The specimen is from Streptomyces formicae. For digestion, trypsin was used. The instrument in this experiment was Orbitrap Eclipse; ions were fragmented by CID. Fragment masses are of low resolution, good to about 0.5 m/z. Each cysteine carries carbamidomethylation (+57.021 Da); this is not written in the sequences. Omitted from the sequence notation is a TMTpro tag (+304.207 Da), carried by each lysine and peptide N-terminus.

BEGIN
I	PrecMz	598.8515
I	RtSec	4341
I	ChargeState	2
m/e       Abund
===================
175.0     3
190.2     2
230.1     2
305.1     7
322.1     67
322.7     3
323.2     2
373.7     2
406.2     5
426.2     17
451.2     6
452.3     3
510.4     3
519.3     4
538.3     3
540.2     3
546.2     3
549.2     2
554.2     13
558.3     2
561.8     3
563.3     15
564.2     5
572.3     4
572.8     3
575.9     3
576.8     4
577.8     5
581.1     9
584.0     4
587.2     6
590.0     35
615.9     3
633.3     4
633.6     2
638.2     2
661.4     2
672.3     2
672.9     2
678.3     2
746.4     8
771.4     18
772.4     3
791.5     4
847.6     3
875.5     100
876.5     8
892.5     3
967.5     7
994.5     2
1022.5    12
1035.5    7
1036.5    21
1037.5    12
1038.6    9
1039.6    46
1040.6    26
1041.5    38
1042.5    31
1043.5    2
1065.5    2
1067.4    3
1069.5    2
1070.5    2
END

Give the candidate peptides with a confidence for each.
* TLNLEFR (prob. 99%)

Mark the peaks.
* 875.5 = b5
* 322.1 = y2
* 590.0 = precursor-18^2
* 1022.5 = b6
* 746.4 = b4
* 876.5 = b5 13C
* 305.1 = y2-17
* 451.2 = y3
* 406.2 = b1
* 519.3 = b2
* 633.3 = b3
* 791.5 = y6
* 546.2 = y4-18
* 175.0 = y1
* 678.3 = y5

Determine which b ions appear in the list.
b1, b2, b3, b4, b5 and b6.